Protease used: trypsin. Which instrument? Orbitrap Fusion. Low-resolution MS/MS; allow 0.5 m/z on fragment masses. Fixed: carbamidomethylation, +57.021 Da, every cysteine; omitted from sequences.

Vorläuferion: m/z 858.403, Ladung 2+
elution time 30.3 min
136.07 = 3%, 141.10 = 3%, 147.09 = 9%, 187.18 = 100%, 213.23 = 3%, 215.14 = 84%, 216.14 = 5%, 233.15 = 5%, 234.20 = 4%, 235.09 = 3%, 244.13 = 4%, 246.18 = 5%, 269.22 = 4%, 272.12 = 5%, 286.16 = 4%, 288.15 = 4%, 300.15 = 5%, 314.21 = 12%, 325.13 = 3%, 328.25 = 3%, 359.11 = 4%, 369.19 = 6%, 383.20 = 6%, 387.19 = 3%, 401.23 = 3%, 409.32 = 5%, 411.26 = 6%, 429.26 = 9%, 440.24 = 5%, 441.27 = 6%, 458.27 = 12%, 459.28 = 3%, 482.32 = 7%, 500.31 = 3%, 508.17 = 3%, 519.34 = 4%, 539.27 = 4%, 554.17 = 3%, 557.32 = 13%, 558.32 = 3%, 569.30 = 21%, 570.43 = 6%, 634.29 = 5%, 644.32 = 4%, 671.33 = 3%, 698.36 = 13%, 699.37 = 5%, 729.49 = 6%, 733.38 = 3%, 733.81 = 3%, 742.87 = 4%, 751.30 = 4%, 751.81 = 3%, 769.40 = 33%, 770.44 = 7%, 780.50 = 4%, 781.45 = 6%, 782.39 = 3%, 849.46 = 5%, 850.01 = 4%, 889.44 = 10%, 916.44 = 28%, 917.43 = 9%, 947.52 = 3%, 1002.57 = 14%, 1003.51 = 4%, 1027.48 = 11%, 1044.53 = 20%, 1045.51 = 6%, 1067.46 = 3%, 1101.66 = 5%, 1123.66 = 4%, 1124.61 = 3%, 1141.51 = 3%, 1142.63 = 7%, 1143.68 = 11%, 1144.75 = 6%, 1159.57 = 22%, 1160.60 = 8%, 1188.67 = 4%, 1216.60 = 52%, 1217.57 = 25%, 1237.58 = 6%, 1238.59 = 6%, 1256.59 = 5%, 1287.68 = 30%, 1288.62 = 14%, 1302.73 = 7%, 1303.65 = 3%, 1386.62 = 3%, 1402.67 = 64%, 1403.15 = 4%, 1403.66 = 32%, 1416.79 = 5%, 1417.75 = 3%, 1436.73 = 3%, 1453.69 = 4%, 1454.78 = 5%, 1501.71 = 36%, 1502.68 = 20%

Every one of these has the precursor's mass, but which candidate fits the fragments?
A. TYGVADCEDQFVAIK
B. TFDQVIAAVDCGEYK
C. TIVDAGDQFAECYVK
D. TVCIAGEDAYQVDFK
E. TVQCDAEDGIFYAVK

C, TIVDAGDQFAECYVK. b and y ions with a match: 1 for A, 1 for B, 22 for C, 5 for D and 2 for E.

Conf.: almost certain, 99%
Fragment assignments:
136.07: imm(Y)
147.09: y1
187.18: a2
215.14: b2
246.18: y2
286.16: a3
314.21: b3
401.23: a4
409.32: y3
411.26: b4-18
429.26: b4
482.32: b5-18
500.31: b5
539.27: b6-18
557.32: b6
558.32: b6 isotope
569.30: y4
570.43: y4 isotope
698.36: y5
699.37: y5 isotope
769.40: y6
770.44: y6 isotope
849.46: precursor-18(2+)
916.44: y7
917.43: y7 isotope
947.52: b9
1027.48: y8-17
1044.53: y8
1045.51: y8 isotope
1141.51: y9-18
1159.57: y9
1160.60: y9 isotope
1216.60: y10
1217.57: y10 isotope
1287.68: y11
1288.62: y11 isotope
1402.67: y12
1453.69: b13-17
1501.71: y13
1502.68: y13 isotope